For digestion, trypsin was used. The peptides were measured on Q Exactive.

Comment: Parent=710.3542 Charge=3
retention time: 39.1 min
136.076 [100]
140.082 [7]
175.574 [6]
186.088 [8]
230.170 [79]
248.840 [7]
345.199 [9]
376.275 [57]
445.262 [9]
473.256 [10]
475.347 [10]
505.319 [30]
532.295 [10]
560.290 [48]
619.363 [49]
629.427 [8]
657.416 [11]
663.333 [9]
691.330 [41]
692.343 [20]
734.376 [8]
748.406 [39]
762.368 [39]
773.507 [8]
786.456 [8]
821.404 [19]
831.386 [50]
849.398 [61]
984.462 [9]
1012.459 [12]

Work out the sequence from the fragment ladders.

The precursor ion (m/z 710.3542, charge 3+) has a neutral mass of 2128.041 Da.

Start at 19.018 (water plus a proton) and follow the y series from the C-terminus:
y1 376.275: +357.257 = K(+229.16)
y2 505.319: +129.044 = E
y3 619.363: +114.044 = N
y4 748.406: +129.043 = E
Last y -> MH+ (whole peptide): 1380.64 = an unread stretch

b ions: N-terminus first, starting mass one proton (1.007):
b1 345.199: +344.192 = D with the terminal +229.16
b2 473.256: +128.057 = Q
b3 560.290: +87.034 = S
b4 691.330: +131.040 = M
b5 762.368: +71.038 = A
b6 849.398: +87.030 = S
b7 1012.459: +163.061 = Y

Given the precursor mass, the b ion at 1012.459 and the y ion at 748.406 break bonds that are 369.19 apart: an unread stretch

Sequence with mass gaps: (tmt)-DQSMASY<369.19>ENEK(tmt).

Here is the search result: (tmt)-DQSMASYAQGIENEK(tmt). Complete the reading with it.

The gap of 369.19 is AQGI, calculated 369.201.
The peptide's calculated mass is 2128.051 Da.

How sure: 0.99
Peaks accounted for:
imm Y	136.076
QG internal	186.088
tag ion	230.170
b1+	345.199
y1+	376.275
a2+	445.262
b2+	473.256
y2+	505.319
a3+	532.295
b3+	560.290
y3+	619.363
a4+	663.333
b4+	691.330
a5+	734.376
y4+	748.406
b5+	762.368
a6+	821.404
b6-H2O+	831.386
b6+	849.398
a7+	984.462
b7+	1012.459